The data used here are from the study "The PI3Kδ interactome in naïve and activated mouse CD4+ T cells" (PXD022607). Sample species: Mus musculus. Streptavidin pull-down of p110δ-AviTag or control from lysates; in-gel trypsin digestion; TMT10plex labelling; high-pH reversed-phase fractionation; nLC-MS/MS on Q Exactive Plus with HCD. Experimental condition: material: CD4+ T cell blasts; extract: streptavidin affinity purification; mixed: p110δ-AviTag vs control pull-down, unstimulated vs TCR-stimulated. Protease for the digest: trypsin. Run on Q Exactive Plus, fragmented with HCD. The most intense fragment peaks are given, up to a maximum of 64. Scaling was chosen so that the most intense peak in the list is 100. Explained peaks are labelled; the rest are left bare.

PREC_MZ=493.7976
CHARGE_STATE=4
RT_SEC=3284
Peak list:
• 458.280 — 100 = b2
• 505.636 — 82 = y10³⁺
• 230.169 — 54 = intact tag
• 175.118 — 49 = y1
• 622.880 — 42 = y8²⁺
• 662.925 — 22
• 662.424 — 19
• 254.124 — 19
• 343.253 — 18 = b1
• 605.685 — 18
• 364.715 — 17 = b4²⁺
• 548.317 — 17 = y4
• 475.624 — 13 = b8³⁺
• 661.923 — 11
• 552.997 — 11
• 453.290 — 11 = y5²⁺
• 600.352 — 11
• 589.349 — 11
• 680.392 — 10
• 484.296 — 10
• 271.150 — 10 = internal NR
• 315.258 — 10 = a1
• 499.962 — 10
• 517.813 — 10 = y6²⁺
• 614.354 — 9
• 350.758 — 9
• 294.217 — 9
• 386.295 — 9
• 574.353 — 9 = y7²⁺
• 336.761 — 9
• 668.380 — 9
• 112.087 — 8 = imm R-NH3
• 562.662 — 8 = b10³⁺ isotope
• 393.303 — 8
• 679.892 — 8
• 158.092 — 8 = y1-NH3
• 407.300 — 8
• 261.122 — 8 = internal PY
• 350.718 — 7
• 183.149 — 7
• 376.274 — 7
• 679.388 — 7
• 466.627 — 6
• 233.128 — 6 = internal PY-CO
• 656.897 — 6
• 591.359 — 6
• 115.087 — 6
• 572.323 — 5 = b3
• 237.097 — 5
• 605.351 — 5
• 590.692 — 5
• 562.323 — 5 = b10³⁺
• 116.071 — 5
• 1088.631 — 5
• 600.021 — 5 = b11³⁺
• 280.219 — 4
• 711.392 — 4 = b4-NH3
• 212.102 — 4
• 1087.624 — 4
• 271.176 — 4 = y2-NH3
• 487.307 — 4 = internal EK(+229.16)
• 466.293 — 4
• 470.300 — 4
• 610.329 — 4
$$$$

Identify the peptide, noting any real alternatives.
(+229.16)-IDNRPLEK(+229.16)PYIR, very high